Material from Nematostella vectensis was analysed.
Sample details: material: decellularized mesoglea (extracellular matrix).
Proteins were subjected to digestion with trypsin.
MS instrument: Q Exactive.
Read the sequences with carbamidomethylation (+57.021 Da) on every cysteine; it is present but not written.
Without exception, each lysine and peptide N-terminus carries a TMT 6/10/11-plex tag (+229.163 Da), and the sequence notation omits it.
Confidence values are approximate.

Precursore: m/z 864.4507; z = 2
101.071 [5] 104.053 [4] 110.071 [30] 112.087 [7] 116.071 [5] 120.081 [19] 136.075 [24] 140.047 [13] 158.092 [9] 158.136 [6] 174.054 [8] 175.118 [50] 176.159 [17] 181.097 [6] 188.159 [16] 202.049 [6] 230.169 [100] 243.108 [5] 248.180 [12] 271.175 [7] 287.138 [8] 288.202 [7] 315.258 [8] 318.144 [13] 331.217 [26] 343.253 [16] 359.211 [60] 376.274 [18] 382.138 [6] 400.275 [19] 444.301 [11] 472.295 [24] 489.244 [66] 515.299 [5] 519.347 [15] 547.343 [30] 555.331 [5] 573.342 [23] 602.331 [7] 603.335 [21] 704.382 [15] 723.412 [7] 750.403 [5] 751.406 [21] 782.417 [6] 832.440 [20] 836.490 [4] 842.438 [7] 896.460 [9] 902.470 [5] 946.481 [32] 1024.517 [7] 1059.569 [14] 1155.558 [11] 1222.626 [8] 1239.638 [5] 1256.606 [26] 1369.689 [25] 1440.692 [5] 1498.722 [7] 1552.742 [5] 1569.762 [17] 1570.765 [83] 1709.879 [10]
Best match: EITMQNLYW[+31.9898]LR [high, 90%]
Mods: dioxidation on W9
Elemental formula: C75[13C]4H123N18[15N]O22S
Error: -2.7 ppm
Backbone bonds with an ion: 10 of 10
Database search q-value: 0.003
Protein: Phosphotriesterase-related protein (v1g177083, A7RFA1)
Residues: 51-61
Taxon: Nematostella vectensis
Precursor neutral mass: 1726.887 Da
Order not fixed by the main ion series: none
Matched peaks: 101.071 = Imm-Q, 104.053 = Imm-M, 112.087 = Imm-R-NH3, 136.075 = Imm-Y, 158.092 = y1-NH3, 175.118 = y1, 230.169 = tag ion, 243.108 = internal-QN, 271.175 = y2-NH3, 288.202 = y2, 331.217 = a1, 359.211 = b1, 382.138 = internal-YW[+31.9898], 444.301 = a2, 472.295 = b2, 489.244 = y3-NH3, 555.331 = b3-H2O, 573.342 = b3, 704.382 = b4, 782.417 = y5, 832.440 = b5, 896.460 = y6, 946.481 = b6, 1024.517 = y7, 1059.569 = b7, 1155.558 = y8, 1222.626 = b8, 1256.606 = y9, 1369.689 = y10, 1440.692 = b9